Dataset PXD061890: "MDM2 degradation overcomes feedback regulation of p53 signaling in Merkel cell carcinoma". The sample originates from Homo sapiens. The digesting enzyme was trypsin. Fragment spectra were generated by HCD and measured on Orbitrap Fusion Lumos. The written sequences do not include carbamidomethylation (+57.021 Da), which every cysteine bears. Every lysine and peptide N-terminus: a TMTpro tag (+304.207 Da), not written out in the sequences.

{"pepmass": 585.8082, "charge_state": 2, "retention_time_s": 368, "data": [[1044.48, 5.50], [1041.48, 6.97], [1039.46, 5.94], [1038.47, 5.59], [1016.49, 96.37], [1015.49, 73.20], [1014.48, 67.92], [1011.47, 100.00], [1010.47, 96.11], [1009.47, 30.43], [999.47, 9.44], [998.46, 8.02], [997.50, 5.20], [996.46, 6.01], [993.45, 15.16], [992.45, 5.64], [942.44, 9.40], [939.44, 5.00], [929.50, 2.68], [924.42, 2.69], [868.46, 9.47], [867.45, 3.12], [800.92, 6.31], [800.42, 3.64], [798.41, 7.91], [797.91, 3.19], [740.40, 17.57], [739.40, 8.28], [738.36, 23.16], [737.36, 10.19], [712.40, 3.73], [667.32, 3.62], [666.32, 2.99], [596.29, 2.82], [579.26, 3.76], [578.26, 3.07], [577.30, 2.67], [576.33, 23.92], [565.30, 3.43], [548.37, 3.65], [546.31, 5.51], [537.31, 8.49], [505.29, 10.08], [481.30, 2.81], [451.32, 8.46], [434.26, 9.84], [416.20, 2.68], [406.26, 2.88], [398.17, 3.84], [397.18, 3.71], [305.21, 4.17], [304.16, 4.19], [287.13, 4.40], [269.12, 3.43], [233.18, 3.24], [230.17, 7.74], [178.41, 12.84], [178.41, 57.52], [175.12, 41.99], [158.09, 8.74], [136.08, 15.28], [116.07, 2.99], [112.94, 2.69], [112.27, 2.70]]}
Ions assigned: immonium Y 136.08, y1-NH3 158.09, y1 175.12, y2-NH3 287.13, y2 304.16, whole tag 305.21, a1 406.26, b1 434.26, b2 505.29, b3 576.33, y4-NH3 578.26, y5 666.32, y6 737.36, b4 739.40, b5 867.45
Possible identities:
1. EAAYQER | 99%
Mods: only the fixed ones
Error: +1.5 ppm
Share of listed intensity explained: 16%
Backbone bonds with an ion: 6 of 6
Protein match: RNA-binding protein 25 (RBM25, P49756)
Residues: 454-460
Protein's organism: Homo sapiens
Observed mass: 1169.602 Da
Order not shown by the fragments: none